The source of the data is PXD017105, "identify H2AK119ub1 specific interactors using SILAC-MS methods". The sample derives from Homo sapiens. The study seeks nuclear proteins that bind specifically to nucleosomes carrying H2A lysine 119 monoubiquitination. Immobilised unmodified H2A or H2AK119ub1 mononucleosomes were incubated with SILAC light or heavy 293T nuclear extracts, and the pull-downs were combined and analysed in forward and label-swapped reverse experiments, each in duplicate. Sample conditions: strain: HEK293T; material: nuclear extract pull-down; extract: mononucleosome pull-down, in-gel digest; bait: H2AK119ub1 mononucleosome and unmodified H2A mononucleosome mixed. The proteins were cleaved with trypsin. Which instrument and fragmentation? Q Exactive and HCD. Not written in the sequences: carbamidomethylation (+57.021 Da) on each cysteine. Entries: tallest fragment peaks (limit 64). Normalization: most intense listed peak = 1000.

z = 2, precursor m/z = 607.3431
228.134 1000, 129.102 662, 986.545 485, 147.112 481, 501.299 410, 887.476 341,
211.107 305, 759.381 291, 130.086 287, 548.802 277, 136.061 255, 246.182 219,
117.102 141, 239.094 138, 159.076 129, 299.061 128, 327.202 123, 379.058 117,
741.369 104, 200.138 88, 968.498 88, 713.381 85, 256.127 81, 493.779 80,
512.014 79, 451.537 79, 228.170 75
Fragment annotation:
147.112 → y1 +K
246.182 → y2 +V
501.299 → y5 +PSA
759.381 → y7 +EE
887.476 → y8 +K
986.545 → y9 +V
493.779 → y9++
228.134 → b2 +VQ
327.202 → b3 +V
713.381 → b6 +KEE
968.498 → b9 +PSA
129.102 → y1-H2O
130.086 → y1-NH3
228.170 → y2-H2O
741.369 → y7-H2O
548.802 → y10-H2O++
211.107 → b2-NH3
200.138 → a2
159.076 → int SA
256.127 → int PSA
Top hit: VQVKEEPSAVK (confidence 99%)
Modifications: none
Molecular formula: C53H92N14O18
Intensity explained: 86%
Backbone bonds with an ion: 6 of 10
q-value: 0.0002
Protein: Proliferation marker protein Ki-67 (MKI67, P46013)
Taxon: Homo sapiens
Precursor neutral mass: 1212.672 Da
Order taken from the database: V1-Q2, P7-A9